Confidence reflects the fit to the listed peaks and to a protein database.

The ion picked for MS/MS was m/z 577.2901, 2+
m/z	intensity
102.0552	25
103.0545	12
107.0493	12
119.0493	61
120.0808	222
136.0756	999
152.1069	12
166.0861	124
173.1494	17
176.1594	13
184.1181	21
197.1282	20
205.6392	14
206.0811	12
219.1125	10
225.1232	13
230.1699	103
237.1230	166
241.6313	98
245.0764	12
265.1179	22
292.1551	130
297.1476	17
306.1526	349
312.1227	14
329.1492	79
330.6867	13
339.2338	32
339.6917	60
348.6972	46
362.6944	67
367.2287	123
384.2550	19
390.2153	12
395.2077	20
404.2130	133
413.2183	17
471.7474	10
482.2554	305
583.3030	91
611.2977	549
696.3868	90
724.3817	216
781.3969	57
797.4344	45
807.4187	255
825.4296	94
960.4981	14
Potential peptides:
* (+229.16)-HDELTYF (prob. 99%)
Chemical formula: C51[13C]4H77N10[15N]O16
Backbone bonds with an ion: 6 of 6
From protein: Cystatin-B (Cstb, P01041)
Protein positions: 92-98
Protein's organism: Rattus norvegicus
Neutral mass: 1152.566 Da
Identified fragments:
102.0552	imm. E
120.0808	imm. F
136.0756	imm. Y
166.0861	y1
230.1699	whole tag
237.1230	internal-TY-CO
245.0764	internal-DE
265.1179	internal-TY
329.1492	y2
339.2338	a1
362.6944	b4²⁺
367.2287	b1
404.2130	b5-H2O²⁺
413.2183	b5²⁺
482.2554	b2
583.3030	a3
611.2977	b3
696.3868	a4
724.3817	b4
797.4344	a5
807.4187	b5-H2O
825.4296	b5

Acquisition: The biological material was derived from Rattus norvegicus. Protein digestion was performed with trypsin. MS/MS on Q Exactive, fragmentation by HCD.